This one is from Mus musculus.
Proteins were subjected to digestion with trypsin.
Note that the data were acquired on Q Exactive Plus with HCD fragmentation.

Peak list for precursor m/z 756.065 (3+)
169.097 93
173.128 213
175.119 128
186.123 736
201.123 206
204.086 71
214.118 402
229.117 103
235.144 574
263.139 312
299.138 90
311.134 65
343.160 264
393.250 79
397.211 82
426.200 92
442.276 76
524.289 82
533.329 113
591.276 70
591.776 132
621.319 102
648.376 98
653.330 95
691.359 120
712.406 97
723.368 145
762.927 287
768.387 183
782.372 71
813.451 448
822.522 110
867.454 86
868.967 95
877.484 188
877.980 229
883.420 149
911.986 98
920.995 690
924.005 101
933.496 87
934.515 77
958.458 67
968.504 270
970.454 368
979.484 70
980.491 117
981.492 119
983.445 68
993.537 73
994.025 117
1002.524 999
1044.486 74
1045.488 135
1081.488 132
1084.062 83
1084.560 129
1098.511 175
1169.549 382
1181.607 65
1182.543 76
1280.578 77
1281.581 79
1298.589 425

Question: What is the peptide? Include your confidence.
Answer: VYYSQTTQTESRPLVAPGIR
Conf.: 0.99

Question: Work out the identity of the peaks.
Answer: 175.119 is y1+ +R; 442.276 is y4+ +PGI; 822.522 is y8+; 533.329 is y10++ +SR; 648.376 is y12++ +TE; 712.406 is y13++ +Q; 762.927 is y14++ +T; 813.451 is y15++ +T; 877.484 is y16++ +Q; 920.995 is y17++ +S; 1002.524 is y18++ +Y; 1084.062 is y19++ +Y; 263.139 is b2+ +VY; 426.200 is b3+ +Y; 868.967 is y16-NH3++; 911.986 is y17-H2O++; 994.025 is y18-NH3++; 981.492 is b18-NH3++; 235.144 is a2+; 169.097 is internal AP; 877.980 is y16++ iso1; 1084.560 is y19++ iso1
Probable co-eluting peptide: NVEAQSTEEMFVK/2 at m/z 756.36, with 214.118 is b2+; 343.160 is b3+; 393.250 is y3+; 524.289 is y4+; 653.330 is y5+; 782.372 is y6+; 883.420 is y7+; 970.454 is y8+; 1098.511 is y9+; 1169.549 is y10+; 1298.589 is y11+